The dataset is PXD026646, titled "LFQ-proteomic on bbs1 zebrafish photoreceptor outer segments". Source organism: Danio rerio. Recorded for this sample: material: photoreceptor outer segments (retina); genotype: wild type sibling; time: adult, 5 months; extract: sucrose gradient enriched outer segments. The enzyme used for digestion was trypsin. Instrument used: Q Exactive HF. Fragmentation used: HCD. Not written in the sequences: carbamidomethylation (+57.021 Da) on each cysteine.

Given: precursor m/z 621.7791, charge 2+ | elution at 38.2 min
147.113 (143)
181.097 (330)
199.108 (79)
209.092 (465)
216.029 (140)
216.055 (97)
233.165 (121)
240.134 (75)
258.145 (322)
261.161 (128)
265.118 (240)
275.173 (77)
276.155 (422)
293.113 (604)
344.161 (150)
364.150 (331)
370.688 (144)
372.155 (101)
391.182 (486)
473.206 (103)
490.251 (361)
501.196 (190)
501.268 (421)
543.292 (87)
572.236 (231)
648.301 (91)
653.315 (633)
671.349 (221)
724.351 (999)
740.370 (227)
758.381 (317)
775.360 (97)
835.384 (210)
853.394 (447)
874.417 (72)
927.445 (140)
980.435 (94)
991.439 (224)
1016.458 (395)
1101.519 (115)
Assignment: EPYEAYVDEK (prob. 0.99)
Modified residues: none
Formula: C56H79N11O21
Theoretical neutral mass: 1241.5452 Da
Precursor mass error: -1.2 ppm
Explained intensity: 66%
Fragment assignments: y6 724.351, y5 653.315, YE internal 293.113, y3 391.182, b2-H2O 209.092, y7 853.394, y2 276.155, y8 1016.458, y4 490.251, YEA internal 364.150, y2-H2O 258.145, YE-CO internal 265.118, b5-H2O 572.236, y7-H2O 835.384, b4-H2O 501.196, y1 147.113, b3-H2O 372.155, a2 199.108
Another precursor seems to contribute: RLESGQSIDDLM[Oxidation]PEQK, 3+, precursor 621.30. Ions: y2 275.173, y4 501.268, b5 543.292, y5 648.301, b6 671.349, b7 758.381, y8 991.439, b10 1101.519